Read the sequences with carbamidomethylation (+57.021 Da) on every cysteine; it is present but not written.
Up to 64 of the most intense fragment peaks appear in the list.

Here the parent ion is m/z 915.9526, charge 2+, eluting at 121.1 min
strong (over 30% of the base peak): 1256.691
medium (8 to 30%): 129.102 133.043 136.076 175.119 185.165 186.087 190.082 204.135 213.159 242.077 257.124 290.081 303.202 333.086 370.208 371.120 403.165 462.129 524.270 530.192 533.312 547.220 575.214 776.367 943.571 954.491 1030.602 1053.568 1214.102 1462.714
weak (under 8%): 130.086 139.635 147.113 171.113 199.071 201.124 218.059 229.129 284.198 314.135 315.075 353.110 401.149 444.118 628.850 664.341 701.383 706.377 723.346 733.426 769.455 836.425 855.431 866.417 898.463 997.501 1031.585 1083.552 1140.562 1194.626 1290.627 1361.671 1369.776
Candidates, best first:
1. DGCELPESPISIMVVGK [confident]
Precursor mass error: +0.2 ppm
Matched intensity: 46%
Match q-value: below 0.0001
Taxon: Nematostella vectensis
Observed mass: 1829.891 Da
Residues the ladder does not order: D1-C3, P6-E7, P9-I10, S11-I12, M13-V14
Assignments: 129.102 y1-H2O, 130.086 y1-NH3, 133.043 C(cam) immonium, 147.113 y1, 204.135 y2, 303.202 y3, 314.135 PES internal, 315.075 b3-H2O, 333.086 b3, 403.165 CEL internal, 444.118 b4-H2O, 462.129 b4, 524.270 PESPI internal, 533.312 y5, 547.220 a5, 575.214 b5, 628.850 y12++, 733.426 y7, 943.571 y9, 1030.602 y10, 1256.691 y12, 1369.776 y13

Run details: In terms of species, the sample is from Nematostella vectensis. The peptides come from proteins digested with trypsin. Acquisition details: instrument Q Exactive, fragmentation HCD.